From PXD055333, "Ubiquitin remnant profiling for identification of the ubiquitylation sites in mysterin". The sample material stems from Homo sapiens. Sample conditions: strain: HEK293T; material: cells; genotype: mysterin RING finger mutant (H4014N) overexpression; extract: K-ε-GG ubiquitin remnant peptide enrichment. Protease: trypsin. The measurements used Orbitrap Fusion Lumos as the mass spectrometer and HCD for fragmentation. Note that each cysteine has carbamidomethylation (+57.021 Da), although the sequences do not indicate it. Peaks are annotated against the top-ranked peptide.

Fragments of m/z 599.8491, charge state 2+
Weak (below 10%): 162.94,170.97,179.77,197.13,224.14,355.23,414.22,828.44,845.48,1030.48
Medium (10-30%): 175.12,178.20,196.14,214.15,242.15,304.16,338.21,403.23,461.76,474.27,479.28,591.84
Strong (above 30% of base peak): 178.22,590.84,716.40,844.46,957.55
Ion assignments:
590.84: prec-H2O++
957.55: y7+
716.40: y5+
844.46: y6+
474.27: y4+
242.15: b2+
214.15: a2+
304.16: y2+
175.12: y1+
403.23: y3+
338.21: b3-NH3+
479.28: y7++
224.14: b2-H2O+
355.23: b3+
414.22: y6-NH3++
Best match: QLLQK(gg)AVER
Match probability: 99%
Calculated mass: 1197.6830 Da
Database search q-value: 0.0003
Protein match: Dual specificity protein kinase TTK (TTK, P33981)
Species: Homo sapiens
Residues whose order the peaks leave open: Q1-L2